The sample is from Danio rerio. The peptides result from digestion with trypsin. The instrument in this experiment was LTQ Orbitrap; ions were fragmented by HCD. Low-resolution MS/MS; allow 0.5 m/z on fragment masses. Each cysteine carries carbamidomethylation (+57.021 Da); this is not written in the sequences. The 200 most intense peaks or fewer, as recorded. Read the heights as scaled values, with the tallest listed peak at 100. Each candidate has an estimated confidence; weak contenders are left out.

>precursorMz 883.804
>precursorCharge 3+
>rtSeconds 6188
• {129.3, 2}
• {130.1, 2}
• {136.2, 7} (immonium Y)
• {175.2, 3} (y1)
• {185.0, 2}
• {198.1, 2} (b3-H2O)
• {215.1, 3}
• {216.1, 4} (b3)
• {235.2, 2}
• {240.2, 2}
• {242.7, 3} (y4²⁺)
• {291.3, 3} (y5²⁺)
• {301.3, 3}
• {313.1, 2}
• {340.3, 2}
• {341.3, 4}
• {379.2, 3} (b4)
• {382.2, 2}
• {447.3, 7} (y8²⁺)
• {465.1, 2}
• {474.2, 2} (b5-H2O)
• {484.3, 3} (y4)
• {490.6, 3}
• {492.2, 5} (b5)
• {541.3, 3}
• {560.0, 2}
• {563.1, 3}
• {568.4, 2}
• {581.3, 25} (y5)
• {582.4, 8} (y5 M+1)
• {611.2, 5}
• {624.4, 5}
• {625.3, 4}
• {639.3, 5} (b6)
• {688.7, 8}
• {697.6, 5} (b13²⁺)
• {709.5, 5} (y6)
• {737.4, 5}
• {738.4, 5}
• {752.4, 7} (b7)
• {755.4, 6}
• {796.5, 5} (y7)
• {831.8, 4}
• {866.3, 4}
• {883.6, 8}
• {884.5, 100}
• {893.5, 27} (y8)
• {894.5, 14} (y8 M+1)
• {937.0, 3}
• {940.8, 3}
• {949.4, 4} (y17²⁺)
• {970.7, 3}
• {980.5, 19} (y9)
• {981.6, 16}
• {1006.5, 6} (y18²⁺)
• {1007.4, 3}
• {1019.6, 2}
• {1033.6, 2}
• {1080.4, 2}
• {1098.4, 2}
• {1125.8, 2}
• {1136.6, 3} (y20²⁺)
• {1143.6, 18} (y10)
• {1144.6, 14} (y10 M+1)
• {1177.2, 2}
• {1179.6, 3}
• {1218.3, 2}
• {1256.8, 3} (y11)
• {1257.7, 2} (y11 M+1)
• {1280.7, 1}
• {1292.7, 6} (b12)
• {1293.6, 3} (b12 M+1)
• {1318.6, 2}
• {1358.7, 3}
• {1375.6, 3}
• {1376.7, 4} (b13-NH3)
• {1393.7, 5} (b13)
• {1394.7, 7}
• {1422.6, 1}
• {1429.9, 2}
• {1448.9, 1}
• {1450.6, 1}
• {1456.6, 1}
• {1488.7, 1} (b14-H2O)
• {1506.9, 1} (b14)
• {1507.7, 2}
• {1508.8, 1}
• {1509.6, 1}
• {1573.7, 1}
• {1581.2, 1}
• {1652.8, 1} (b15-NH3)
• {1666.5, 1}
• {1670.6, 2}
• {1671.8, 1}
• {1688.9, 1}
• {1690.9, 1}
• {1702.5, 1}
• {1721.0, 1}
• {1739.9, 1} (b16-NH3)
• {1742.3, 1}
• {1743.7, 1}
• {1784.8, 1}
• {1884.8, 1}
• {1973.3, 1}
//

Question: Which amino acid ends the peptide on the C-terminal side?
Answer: That is arginine (R).

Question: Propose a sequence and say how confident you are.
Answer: SGAYLFLPDKEATIYSPSQPPVIR [confident]